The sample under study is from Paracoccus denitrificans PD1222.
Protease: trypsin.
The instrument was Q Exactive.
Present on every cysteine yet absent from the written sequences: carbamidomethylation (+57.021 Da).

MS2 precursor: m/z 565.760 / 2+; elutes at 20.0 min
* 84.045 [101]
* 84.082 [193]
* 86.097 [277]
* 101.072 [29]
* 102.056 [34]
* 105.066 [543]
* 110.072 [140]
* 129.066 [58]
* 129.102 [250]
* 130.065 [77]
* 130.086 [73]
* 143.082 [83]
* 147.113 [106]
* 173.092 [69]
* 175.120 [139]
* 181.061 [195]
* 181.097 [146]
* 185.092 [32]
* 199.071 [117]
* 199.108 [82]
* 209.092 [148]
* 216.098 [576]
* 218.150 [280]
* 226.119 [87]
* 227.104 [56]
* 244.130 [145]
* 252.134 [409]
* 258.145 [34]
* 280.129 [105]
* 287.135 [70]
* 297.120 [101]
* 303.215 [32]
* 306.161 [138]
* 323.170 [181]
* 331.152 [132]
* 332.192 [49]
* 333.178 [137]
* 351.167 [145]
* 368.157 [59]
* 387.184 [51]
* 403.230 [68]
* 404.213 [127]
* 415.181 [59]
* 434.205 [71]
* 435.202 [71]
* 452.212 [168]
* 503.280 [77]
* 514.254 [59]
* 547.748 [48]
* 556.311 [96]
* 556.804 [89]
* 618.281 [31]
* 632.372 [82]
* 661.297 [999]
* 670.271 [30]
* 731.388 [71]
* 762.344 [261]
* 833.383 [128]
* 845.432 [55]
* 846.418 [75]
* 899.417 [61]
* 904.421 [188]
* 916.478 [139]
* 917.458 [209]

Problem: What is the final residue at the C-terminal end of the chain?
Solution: R, that is, arginine.

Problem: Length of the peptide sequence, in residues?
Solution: Residues: 10.

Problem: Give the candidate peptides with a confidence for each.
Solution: EPAATPEEMR
Certainty: confident, 99%

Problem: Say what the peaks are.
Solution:
84.045,imm. E-18
102.056,a1
175.120,y1
199.108,a2
209.092,b2-18
226.119,internal AAT-18
227.104,b2
244.130,internal AAT
280.129,b3-18
306.161,y2
331.152,y5(2+)
351.167,b4-18
435.202,y3
452.212,b5-18
661.297,y5
762.344,y6
833.383,y7
904.421,y8